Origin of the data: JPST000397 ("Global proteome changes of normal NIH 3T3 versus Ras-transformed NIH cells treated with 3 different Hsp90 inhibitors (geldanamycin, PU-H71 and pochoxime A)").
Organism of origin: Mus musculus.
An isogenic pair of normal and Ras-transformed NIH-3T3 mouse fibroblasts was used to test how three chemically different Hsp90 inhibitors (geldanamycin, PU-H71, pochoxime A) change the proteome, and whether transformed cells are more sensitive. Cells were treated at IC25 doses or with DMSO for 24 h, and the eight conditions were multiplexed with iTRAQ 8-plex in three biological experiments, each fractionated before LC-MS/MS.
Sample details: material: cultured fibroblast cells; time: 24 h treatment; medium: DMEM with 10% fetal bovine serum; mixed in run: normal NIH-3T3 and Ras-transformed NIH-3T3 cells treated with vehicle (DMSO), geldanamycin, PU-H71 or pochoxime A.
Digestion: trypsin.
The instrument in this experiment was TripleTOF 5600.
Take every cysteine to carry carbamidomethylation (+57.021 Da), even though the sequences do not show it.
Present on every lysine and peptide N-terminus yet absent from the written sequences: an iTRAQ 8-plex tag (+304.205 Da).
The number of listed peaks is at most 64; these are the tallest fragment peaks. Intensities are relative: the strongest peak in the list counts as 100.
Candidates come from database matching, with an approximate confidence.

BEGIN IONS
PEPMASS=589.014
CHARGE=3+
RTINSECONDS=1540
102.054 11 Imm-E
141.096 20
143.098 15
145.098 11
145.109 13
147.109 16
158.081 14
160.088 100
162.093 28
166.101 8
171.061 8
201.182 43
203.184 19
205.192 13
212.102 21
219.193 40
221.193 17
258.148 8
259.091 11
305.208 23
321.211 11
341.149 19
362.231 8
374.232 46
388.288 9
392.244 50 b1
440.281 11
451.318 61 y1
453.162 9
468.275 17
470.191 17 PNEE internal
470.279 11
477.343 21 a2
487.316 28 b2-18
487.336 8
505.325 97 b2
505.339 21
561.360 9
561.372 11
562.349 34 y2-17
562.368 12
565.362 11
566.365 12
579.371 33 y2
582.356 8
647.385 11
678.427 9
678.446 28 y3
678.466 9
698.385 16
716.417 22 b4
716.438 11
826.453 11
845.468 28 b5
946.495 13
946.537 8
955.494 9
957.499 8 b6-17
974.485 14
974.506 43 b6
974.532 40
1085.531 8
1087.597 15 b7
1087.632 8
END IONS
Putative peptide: SLPNEEIVQK, probability 99%
PTMs: only the fixed ones
Calculated monoisotopic mass: 1764.0243 Da
Backbone bonds with an ion: 8 of 9
From protein: Protein SON (Son, Q9QX47)
Species: Mus musculus
Measured neutral mass: 1764.020 Da
Order taken from the database: P3-N4